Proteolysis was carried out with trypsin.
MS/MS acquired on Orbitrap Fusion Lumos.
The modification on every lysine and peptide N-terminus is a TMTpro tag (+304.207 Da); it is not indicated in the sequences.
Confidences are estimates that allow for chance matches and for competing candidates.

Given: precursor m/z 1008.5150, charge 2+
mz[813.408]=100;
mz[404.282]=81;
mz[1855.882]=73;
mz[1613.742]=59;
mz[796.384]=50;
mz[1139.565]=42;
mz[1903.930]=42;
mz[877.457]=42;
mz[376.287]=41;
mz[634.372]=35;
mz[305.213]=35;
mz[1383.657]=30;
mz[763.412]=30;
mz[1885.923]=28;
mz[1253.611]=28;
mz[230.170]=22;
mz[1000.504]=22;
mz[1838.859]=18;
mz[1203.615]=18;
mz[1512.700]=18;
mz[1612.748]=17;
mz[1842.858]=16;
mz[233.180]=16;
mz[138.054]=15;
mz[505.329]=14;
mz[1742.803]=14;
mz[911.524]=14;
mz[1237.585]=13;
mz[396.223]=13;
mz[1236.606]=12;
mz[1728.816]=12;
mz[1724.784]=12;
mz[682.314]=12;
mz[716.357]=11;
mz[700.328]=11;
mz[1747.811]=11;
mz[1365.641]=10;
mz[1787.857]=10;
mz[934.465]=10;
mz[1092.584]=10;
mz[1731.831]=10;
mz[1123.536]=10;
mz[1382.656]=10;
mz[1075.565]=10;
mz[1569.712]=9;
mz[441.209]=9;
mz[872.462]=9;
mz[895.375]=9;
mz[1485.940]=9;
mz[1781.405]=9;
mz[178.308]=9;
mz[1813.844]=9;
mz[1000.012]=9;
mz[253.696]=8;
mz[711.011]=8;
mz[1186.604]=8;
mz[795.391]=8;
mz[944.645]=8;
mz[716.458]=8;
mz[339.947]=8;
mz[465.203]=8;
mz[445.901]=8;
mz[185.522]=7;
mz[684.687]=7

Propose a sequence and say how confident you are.
VTEENPTQPPSREDL, 99%

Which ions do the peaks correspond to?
{"716.357": "y6", "813.408": "y7 +P", "1139.565": "y10 +PTQ", "1253.611": "y11 +N", "1382.656": "y12 +E", "1612.748": "y14 +TE", "404.282": "b1 +V", "505.329": "b2 +T", "634.372": "b3 +E", "763.412": "b4 +E", "877.457": "b5 +N", "1075.565": "b7 +PT", "1203.615": "b8 +Q", "795.391": "y7-H2O", "796.384": "y7-NH3", "376.287": "a1", "441.209": "internal NPTQ", "682.314": "internal PPSRED", "305.213": "cleaved tag"}

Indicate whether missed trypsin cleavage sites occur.
1 missed: after R12.

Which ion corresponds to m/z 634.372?
The ion observed at m/z 634.372 is b3. It represents the first 3 residues (VTE), charge 1+.

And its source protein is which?
Protein disulfide isomerase Creld2 (Creld2, Q9CYA0), residues 336 to 350.

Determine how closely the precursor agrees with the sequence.
The calculated m/z equals 1008.5139; accordingly, the error equals +1.1 ppm.